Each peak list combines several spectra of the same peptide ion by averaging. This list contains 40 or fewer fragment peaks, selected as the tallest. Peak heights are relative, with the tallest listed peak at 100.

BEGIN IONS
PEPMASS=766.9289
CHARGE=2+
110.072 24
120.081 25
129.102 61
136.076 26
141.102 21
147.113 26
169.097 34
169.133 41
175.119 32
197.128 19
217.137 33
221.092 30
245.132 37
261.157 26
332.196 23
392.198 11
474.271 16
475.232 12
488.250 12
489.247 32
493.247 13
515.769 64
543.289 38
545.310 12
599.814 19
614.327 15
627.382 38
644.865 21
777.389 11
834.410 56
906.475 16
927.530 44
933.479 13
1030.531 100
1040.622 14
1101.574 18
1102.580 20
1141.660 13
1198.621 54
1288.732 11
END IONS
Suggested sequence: LMFTIGKDPVVANK [0.99]
Bonds covered: 9 of 13
Protein's organism: Escherichia coli
Order taken from the database: L1-M2, G6-D8, P9-V10
Identified fragments:
mz,ion
129.102,y1-H2O
927.530,y9
543.289,b10-NH3++
627.382,y6
245.132,b2
217.137,a2
147.113,y1
261.157,y2
120.081,immonium F
332.196,y3
644.865,y12++
1102.580,b10
906.475,b8
1040.622,y10
493.247,b4
1141.660,y11
475.232,b4-H2O
392.198,b3
1288.732,y12

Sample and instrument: organism=Escherichia coli. How were the ions fragmented? By HCD.